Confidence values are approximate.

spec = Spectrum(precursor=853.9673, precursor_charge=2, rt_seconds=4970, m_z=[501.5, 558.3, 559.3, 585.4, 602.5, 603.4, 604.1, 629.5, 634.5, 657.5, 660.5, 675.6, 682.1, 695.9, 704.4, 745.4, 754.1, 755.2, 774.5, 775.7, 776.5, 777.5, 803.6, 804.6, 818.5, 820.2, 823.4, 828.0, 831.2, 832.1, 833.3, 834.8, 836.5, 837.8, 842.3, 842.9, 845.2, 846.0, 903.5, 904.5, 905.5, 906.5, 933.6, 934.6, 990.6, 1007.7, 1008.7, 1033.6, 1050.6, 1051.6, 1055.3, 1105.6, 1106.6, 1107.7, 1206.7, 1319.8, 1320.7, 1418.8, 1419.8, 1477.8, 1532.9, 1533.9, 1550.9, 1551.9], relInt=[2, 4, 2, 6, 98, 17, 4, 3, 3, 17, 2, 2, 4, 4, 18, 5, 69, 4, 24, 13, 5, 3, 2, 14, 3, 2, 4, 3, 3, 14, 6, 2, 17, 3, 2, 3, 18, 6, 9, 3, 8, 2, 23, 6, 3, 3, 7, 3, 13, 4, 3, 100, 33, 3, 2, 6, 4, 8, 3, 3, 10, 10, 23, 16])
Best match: AEVK(tmt)FEGDTLVNR
Confidence: 99%
Modified residues: a TMT 6/10/11-plex tag on K4 | Elemental formula: C72[13C]4H124N19[15N]O24 | Precursor error: -0.1 ppm | Share of listed intensity explained: 73% | Backbone bonds with an ion: 12 of 12 | Protein: Green fluorescent protein (GFP, P42212) | Taxon: Aequorea victoria | Observed mass: 1705.920 Da | Stretches of unproven order: none
Annotation:
501.5 → y4
602.5 → y5
774.5 → y7
903.5 → y8
1050.6 → y9
704.4 → y10++
754.1 → y11++
818.5 → y12++
657.5 → b4
804.6 → b5
933.6 → b6
990.6 → b7
1105.6 → b8
1206.7 → b9
1319.8 → b10
1418.8 → b11
1532.9 → b12
585.4 → y5-NH3
1033.6 → y9-NH3
629.5 → a4
845.2 → prec-H2O++
603.4 → y5 isotope
904.5 → y8 isotope
934.6 → b6 isotope
1051.6 → y9 isotope
1106.6 → b8 isotope
1320.7 → b10 isotope
1419.8 → b11 isotope
1533.9 → b12 isotope

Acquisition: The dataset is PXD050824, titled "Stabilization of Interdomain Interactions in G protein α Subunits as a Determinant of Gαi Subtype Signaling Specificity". Sample source (organism): Homo sapiens. The peptides result from digestion with trypsin. Fragmentation was carried out by CID, with Orbitrap Fusion as the instrument. Fragment tolerance: 0.5 m/z.